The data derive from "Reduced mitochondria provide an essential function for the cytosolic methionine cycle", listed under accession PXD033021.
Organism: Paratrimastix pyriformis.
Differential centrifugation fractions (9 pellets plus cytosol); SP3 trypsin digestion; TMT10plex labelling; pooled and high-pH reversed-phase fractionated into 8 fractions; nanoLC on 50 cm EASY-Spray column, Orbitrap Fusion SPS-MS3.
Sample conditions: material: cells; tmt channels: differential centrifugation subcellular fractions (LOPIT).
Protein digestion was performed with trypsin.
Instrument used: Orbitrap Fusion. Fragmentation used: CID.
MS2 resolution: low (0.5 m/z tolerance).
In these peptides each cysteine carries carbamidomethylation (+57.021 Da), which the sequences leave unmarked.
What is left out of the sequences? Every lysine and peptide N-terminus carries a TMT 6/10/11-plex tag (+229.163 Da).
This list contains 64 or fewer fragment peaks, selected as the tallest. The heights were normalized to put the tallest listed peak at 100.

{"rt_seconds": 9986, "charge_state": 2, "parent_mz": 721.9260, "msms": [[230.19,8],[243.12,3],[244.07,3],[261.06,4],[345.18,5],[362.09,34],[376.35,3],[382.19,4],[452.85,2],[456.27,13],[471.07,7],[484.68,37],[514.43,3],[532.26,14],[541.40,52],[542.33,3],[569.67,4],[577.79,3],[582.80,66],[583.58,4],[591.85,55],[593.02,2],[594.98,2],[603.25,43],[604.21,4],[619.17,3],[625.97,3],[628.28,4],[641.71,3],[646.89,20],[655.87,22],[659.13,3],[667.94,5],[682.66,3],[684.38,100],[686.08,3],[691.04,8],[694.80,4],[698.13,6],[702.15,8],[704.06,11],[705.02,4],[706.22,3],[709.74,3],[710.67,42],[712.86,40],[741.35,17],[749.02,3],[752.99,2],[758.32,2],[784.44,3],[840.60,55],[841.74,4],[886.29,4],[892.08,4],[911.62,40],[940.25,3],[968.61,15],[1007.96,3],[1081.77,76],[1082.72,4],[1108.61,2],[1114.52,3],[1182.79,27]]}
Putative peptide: VALDIVAGLTQGG (99%)
Chemical formula: C61[13C]4H112N15[15N]O20
Cleavages seen: 8 of 12
Species: Paratrimastix pyriformis
Termini: one end was not made by the enzyme
Stretches of unproven order: A2-D4, Q11-G13
Fragment matches: 261.06 y3 | 362.09 y4 | 532.26 y6 | 603.25 y7 | 702.15 y8 | 1114.52 y12 | 628.28 b4 | 741.35 b5 | 840.60 b6 | 911.62 b7 | 968.61 b8 | 1081.77 b9 | 1182.79 b10 | 243.12 y3-H2O | 345.18 y4-NH3 | 382.19 b2-H2O | 712.86 parent-H2O²⁺ | 604.21 y7 isotope | 841.74 b6 isotope | 1082.72 b9 isotope